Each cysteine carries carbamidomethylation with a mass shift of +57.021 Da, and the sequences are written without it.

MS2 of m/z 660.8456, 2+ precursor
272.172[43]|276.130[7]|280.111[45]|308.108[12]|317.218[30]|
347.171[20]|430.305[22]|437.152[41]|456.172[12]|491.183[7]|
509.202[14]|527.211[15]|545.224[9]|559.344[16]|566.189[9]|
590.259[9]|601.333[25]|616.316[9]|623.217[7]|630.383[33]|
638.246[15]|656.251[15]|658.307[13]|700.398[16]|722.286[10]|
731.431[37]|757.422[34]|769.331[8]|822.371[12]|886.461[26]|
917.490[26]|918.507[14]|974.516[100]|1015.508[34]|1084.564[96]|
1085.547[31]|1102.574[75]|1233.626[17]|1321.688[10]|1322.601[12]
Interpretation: AFQGGETAEIIGK
ID confidence: 99%
Also possible: none close
Modifications: none; Molecular formula: C58H93N15O20; Calculated mass: 1319.6721 Da; Error: +3.4 ppm; Share of listed intensity explained: 51%; Cleavages seen: 8 of 12; Source protein: Ribosomal RNA large subunit methyltransferase E (rlmE, Q9A7V4); Protein's organism: Caulobacter vibrioides; Precursor neutral mass: 1319.677 Da
Peak annotations: y3 +IGK = 317.218, y4 +I = 430.305, y5 +E = 559.344, y6 +A = 630.383, y7 +T = 731.431, y9 +GE = 917.490, y10 +G = 974.516, y11 +Q = 1102.574, b3 +AFQ = 347.171, b6 +GGE = 590.259, y11-H2O = 1084.564, y11-NH3 = 1085.547, y12-H2O++ = 616.316
Looks chimeric with: CFEEGVITDPR, 2+, precursor 661.81. Ions: y2 = 272.172, b2 = 308.108, b3 = 437.152, b4 = 566.189, y5 = 601.333, b5 = 623.217, y6 = 700.398, b6 = 722.286, y7 = 757.422, y8 = 886.461, y9 = 1015.508

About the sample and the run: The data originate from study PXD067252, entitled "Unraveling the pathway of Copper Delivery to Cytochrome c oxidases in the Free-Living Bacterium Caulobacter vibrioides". Sampled organism(s): Caulobacter vibrioides NA1000. The sample: strain: NA1000; material: whole cells. Protein digestion was performed with trypsin. MS used: timsTOF Pro.